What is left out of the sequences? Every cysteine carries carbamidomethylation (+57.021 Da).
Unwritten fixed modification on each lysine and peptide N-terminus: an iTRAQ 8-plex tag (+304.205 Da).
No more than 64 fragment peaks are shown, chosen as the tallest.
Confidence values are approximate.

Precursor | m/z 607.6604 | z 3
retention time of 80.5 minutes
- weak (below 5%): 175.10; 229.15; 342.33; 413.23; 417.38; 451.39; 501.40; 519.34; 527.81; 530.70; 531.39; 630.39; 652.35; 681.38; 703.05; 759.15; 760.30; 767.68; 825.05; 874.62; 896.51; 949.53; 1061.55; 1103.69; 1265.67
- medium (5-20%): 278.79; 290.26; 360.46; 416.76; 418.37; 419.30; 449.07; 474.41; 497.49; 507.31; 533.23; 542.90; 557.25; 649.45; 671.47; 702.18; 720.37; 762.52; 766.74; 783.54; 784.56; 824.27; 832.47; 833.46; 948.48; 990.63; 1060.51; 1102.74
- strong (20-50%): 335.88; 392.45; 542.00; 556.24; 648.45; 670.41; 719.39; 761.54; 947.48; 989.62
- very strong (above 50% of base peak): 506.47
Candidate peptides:
1. LTELLDLYHEDR	99%
Mods: only the fixed ones
Elemental formula: C74[13C]7H129N20[15N]O26
Mass error: -1.6 ppm
Matched intensity: 55%
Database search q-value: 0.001
Observed mass: 1819.959 Da
Order taken from the database: none
Fragment matches:
y1+	175.10
y4++	278.79
y2+	290.26
y6++	416.76
b1+	418.37
y3+	419.30
y7++	474.41
b2-H2O+	501.40
b2+	519.34
y4+	556.24
y4+ isotope	557.25
b3-H2O+	630.39
b3+	648.45
b3+ isotope	649.45
b9++	702.18
y5+	719.39
y5+ isotope	720.37
b4+	761.54
b4+ isotope	762.52
b10++	766.74
b11++	824.27
y6+	832.47
y6+ isotope	833.46
b5+	874.62
y7+	947.48
y7+ isotope	948.48
b6+	989.62
b6+ isotope	990.63
y8+	1060.51
y8+ isotope	1061.55
b7+	1102.74
b7+ isotope	1103.69
b8+	1265.67

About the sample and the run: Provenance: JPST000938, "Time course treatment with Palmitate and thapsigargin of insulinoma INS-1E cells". The sample was prepared from Rattus rattus. Sample conditions: material: INS-1E insulinoma cells; strain: INS-1E. The peptides result from digestion with trypsin. The peptide ions were fragmented by CID; the mass spectrometer was LTQ Orbitrap Velos. Fragment m/z values are accurate only to about 0.5.